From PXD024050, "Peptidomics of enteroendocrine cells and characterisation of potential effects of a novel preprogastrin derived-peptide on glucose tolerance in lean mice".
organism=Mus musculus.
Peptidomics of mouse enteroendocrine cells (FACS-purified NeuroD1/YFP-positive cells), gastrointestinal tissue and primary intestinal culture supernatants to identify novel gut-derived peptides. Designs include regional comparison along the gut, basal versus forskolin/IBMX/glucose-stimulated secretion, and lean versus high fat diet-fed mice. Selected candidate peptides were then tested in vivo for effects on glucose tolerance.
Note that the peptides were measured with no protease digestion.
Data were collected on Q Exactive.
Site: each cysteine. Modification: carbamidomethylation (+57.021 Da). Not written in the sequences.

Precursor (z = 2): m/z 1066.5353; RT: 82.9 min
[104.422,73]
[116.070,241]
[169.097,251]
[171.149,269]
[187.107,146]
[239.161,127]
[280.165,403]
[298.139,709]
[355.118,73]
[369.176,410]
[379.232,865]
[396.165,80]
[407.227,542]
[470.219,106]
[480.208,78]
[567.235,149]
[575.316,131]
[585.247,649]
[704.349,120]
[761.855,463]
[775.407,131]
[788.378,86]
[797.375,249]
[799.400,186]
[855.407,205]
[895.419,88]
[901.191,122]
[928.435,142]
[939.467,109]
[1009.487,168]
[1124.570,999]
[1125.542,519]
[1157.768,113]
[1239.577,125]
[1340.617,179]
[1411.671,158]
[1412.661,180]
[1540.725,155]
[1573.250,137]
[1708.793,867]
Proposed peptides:
1) QPVVPAEATDPVEQRAQEAP 0.90
PTMs: none; Formula: C91H146N26O33; Calculated monoisotopic mass: 2131.0546 Da; Error: +0.7 ppm; Bond coverage: 10 of 19; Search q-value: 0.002; Protein match: Cholecystokinin (Cck, P09240); Organism: Mus musculus; Order taken from the database: Q1-V4, P5-A6, P11-V12, Q14-E18
Peak labels: 116.070: y1+ | 187.107: y2+ | 799.400: y7+ | 928.435: y8+ | 1124.570: y10+ | 1239.577: y11+ | 1340.617: y12+ | 1411.671: y13+ | 1540.725: y14+ | 1708.793: y16+ | 169.097: y2-H2O+ | 298.139: y3-H2O+ | 1009.487: y9-H2O+ | 761.855: y14-H2O++ | 797.375: y15-H2O++ | 895.419: y17-H2O++ | 407.227: b4-NH3+ | 575.316: b6-NH3+ | 704.349: b7-NH3+ | 775.407: b8-NH3+ | 369.176: internal-PAEA | 470.219: internal-PAEAT | 585.247: internal-PAEATD